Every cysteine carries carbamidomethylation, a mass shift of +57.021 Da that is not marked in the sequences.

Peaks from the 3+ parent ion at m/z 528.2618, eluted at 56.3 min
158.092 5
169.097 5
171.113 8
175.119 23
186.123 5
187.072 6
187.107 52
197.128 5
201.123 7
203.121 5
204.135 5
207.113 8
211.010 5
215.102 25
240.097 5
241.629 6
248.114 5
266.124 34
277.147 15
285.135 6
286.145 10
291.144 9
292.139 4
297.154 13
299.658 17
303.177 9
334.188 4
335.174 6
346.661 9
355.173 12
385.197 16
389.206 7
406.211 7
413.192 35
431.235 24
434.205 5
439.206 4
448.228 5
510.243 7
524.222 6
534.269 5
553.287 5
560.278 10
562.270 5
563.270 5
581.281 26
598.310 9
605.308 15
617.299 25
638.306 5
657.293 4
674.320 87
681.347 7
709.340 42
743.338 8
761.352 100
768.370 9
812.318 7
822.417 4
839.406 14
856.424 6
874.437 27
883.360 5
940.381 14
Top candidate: AGHFPAQLSGGEQQR
Certainty: firm, 99%
Mods: none
Mass error: -0.8 ppm
Explained intensity: 66%
Cleavages seen: 12 of 14
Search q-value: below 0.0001
Protein match: ABC transporter, ATP-binding protein (SPO1495, Q5LTB9)
Species: Ruegeria pomeroyi
Neutral mass: 1581.764 Da
Order not shown by the fragments: A1-H3
Labelled peaks:
y1-NH3 158.092
internal-PA 169.097
y1 175.119
internal-GE 187.072
internal-LS 201.123
b3-H2O 248.114
b3 266.124
internal-HF 285.135
b6++ 291.144
internal-PAQ 297.154
y2 303.177
b7-NH3++ 346.661
b7++ 355.173
a4 385.197
b4 413.192
y3 431.235
internal-GHFP 439.206
b5 510.243
a6 553.287
y4 560.278
b6-H2O 563.270
b6 581.281
y5 617.299
y6-NH3 657.293
y6 674.320
a7 681.347
b7 709.340
y7-H2O 743.338
y7 761.352
b8 822.417
y8-H2O 856.424
y8 874.437

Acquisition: The study's record names Alteromonas macleodii and Ruegeria pomeroyi DSS-3. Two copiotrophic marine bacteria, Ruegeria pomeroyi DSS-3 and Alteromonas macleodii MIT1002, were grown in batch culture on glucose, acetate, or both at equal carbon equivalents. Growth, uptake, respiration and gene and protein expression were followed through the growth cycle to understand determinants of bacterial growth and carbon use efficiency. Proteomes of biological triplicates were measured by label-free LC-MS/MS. Protein cleavage by trypsin. Instrument of acquisition: Orbitrap Fusion.